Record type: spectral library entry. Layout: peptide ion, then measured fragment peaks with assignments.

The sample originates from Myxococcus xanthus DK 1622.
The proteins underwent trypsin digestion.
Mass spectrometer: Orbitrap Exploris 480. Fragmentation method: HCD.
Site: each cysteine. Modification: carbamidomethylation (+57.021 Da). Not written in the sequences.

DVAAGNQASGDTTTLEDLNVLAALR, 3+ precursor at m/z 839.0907
1113.627		999 (y10);
543.362		887 (y5);
756.474		886 (y7);
984.582		773 (y9);
430.278		682 (y4);
286.140		580 (b3);
359.240		474 (y3);
642.429		395 (y6);
869.558		366 (y8);
1226.713		327 (y11);
357.177		248 (b4);
727.337		238 (b8);
405.162		223;
1327.753		211 (y12);
656.300		206 (b7);
627.270		202;
1271.551		179 (b14-H2O);
288.204		167 (y2);
358.162		154 (int(LED));
636.276		146;
710.314		118 (b8-NH3);
1096.615		112 (y10-NH3);
987.431		111;
639.275		97 (b7-NH3);
693.323		96;
797.340		95 (b9-NH3);
1340.705		94;
1254.556		90;
1289.579		88 (b14);
504.231		86;
708.322		83;
814.374		81 (b9);
442.208		81;
1087.470		81 (b12);
1290.563		80;
680.330		79;
528.246		77 (b6);
529.233		77;
986.422		76 (b11);
585.765		75;
576.753		75;
414.200		72 (b5);
511.221		72 (b6-NH3);
1097.603		70;
1170.507		69 (b13-H2O);
1253.547		68;
371.168		66 (int(AGNQ));
595.285		66;
1318.637		66;
920.390		64;
1159.577		63;
577.268		61;
1188.528		61 (b13);
618.766		61;
1428.790		60 (y13);
1095.624		58 (y10-H2O);
1255.541		58;
692.825		57;
1246.576		56;
561.252		56;
684.335		56;
758.469		54;
520.227		54;
986.612		53
Reliability: 99%

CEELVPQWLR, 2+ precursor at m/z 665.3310
699.394		999 (y5);
1044.594		689;
773.441		456;
886.524		409;
419.123		381 (b3);
1143.663		336;
674.372		313;
957.562		281;
1040.588		250 (y8);
798.460		237 (y6);
290.081		216 (b2);
532.207		204 (b4);
911.547		186 (y7);
286.176		174;
262.086		157 (a2);
426.234		146;
545.327		113;
327.166		103;
371.229		78;
355.197		72;
690.339		69;
539.320		64;
357.252		64;
309.155		60;
504.212		56 (a4);
557.332		55;
408.224		54;
373.210		54;
440.249		52;
825.490		52;
656.374		52;
272.160		49;
258.144		48;
853.402		47;
658.707		47;
343.236		46;
603.285		46;
682.368		41 (y5-NH3);
512.271		40;
444.256		40;
444.271		39;
1026.581		39;
783.424		38;
474.276		36;
1169.625		36 (y9);
765.422		36;
822.440		36;
670.347		35;
631.277		33 (b5);
631.894		32;
817.410		31;
402.101		30;
514.198		30 (b4-H2O);
401.114		28 (b3-H2O);
769.416		27;
530.279		26;
602.336		26 (y4);
494.267		26;
470.297		25;
718.344		25;
746.450		25;
372.180		24;
625.354		23;
273.053		23
Reliability: 90%

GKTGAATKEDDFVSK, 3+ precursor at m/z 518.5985
299.062		999;
684.837		647 (y13++);
281.052		624;
415.038		441;
512.596		211 (precursor-H2O+++);
344.978		192;
634.310		174 (y12++);
359.029		166;
839.377		139 (y7);
675.830		119 (y13-H2O++);
341.019		108;
480.283		74 (y4);
605.807		59 (y11++);
710.339		58 (y6);
967.469		57 (y8);
595.314		48 (y5);
506.922		48;
1068.514		48 (y9);
506.595		42;
570.791		41 (y10++ 13C);
287.172		39 (b3);
534.765		37 (y9++);
889.389		35;
569.308		34 (b7-H2O);
537.764		32 (b11++);
570.287		31 (y10++);
501.241		31;
503.111		31;
499.594		30 (y14+++);
580.792		30;
734.343		29;
507.250		29;
684.687		28;
492.582		28;
510.250		28;
297.081		27;
666.839		26;
301.152		26 (int(TGAA));
333.216		26 (y3);
1135.548		26;
468.258		25 (b6-H2O);
1222.590		24;
661.318		23;
528.754		23 (b11-H2O++);
326.969		21;
283.032		21;
486.268		20 (b6);
587.311		20 (b7);
304.157		19;
354.049		19;
484.243		18 (y8++);
501.824		18;
299.026		17;
355.073		17;
281.023		11
Reliability: 99%